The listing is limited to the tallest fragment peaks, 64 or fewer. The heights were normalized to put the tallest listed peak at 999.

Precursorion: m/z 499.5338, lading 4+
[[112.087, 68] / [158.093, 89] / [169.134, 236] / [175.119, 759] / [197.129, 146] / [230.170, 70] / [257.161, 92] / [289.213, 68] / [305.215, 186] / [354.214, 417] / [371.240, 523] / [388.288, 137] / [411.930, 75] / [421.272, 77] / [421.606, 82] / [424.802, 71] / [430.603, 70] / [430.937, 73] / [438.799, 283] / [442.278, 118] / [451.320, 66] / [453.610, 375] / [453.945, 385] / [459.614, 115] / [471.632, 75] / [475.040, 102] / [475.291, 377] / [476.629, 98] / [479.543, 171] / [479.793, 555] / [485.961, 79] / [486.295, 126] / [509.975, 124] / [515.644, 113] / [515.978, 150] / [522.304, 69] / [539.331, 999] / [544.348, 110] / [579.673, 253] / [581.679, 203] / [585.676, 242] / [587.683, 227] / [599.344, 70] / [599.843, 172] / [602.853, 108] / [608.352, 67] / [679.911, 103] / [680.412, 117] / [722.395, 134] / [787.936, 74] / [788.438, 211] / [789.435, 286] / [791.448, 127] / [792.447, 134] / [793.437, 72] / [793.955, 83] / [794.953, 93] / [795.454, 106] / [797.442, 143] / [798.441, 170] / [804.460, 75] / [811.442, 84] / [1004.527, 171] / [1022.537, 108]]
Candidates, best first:
1. [+304.2071]-RK[+304.2071]PNAGGS[+79.9663]PAPVR - 99%
Modified residues: a TMTpro tag on the N-terminus, a TMTpro tag on K2 and phosphorylation on S8
Monoisotopic mass: 1994.1072 Da
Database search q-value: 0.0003
Taxon: Homo sapiens
Precursor neutral mass: 1994.106 Da
Order taken from the database: R1-G7, P11-V12
Fragment ions:
[[112.087, 68] <imm R-NH3> / [158.093, 89] <y1-NH3> / [169.134, 236] <n/a> / [175.119, 759] <y1> / [197.129, 146] <n/a> / [230.170, 70] <n/a> / [257.161, 92] <y2-NH3> / [289.213, 68] <n/a> / [305.215, 186] <cleaved tag> / [354.214, 417] <y3-NH3> / [371.240, 523] <y3> / [388.288, 137] <n/a> / [411.930, 75] <n/a> / [421.272, 77] <n/a> / [421.606, 82] <n/a> / [424.802, 71] <n/a> / [430.603, 70] <b7 3+> / [430.937, 73] <b7 3+ M+1> / [438.799, 283] <b2-NH3 2+> / [442.278, 118] <y4> / [451.320, 66] <n/a> / [453.610, 375] <n/a> / [453.945, 385] <n/a> / [459.614, 115] <n/a> / [471.632, 75] <n/a> / [475.040, 102] <prec-H3PO4 4+> / [475.291, 377] <n/a> / [476.629, 98] <n/a> / [479.543, 171] <n/a> / [479.793, 555] <n/a> / [485.961, 79] <n/a> / [486.295, 126] <n/a> / [509.975, 124] <n/a> / [515.644, 113] <n/a> / [515.978, 150] <n/a> / [522.304, 69] <y5-NH3> / [539.331, 999] <y5> / [544.348, 110] <b4-NH3 2+> / [579.673, 253] <n/a> / [581.679, 203] <n/a> / [585.676, 242] <n/a> / [587.683, 227] <n/a> / [599.344, 70] <n/a> / [599.843, 172] <n/a> / [602.853, 108] <n/a> / [608.352, 67] <y6-H3PO4> / [679.911, 103] <b8-H3PO4 2+> / [680.412, 117] <b8-H3PO4 2+ M+1> / [722.395, 134] <y8-H3PO4> / [787.936, 74] <n/a> / [788.438, 211] <n/a> / [789.435, 286] <n/a> / [791.448, 127] <n/a> / [792.447, 134] <n/a> / [793.437, 72] <y9-H3PO4> / [793.955, 83] <n/a> / [794.953, 93] <n/a> / [795.454, 106] <n/a> / [797.442, 143] <n/a> / [798.441, 170] <n/a> / [804.460, 75] <n/a> / [811.442, 84] <n/a> / [1004.527, 171] <y11-H3PO4> / [1022.537, 108] <n/a>]

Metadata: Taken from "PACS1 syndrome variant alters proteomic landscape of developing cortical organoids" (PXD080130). Source species: Homo sapiens. Recorded for this sample: material: cortical organoids. The protease used was trypsin. Spectra from Orbitrap Fusion Lumos, fragmentation method HCD.